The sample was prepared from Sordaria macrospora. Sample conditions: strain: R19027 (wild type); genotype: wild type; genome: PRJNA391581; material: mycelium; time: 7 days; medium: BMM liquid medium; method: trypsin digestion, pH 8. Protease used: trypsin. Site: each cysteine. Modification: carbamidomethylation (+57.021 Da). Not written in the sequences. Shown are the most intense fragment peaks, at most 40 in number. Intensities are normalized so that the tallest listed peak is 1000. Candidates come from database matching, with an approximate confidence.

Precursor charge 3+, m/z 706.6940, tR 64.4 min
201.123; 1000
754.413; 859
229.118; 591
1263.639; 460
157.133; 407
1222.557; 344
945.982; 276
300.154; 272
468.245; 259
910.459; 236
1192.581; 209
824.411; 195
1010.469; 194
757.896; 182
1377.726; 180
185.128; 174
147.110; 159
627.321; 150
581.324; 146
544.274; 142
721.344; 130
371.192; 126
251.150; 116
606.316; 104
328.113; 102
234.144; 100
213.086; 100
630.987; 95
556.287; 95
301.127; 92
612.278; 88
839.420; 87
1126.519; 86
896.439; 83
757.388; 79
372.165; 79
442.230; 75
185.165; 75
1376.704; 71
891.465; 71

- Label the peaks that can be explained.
  147.110: y_1 +K
544.274: y_4 +SFY
754.413: y_6 +PL
891.465: y_7 +H
1192.581: y_10 +AET
1263.639: y_11 +A
1376.704: y_12 +L
757.388: y_13^2 +H
229.118: b_2 +DL
300.154: b_3 +A
371.192: b_4 +A
442.230: b_5 +A
201.123: a_2
251.150: int. HL
301.127: int. YH
372.165: int. AYH

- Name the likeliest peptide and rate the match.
  DLAAAYHLAAETHPLSFYK
ID confidence: almost certain
Likely also present: AIFSYEANPDDANEISFSK/3 at m/z 706.66, with b_2 185.128, y_2 234.144, y_4 468.245, y_5 581.324, y_7 824.411, y_9 1010.469, y_11 1222.557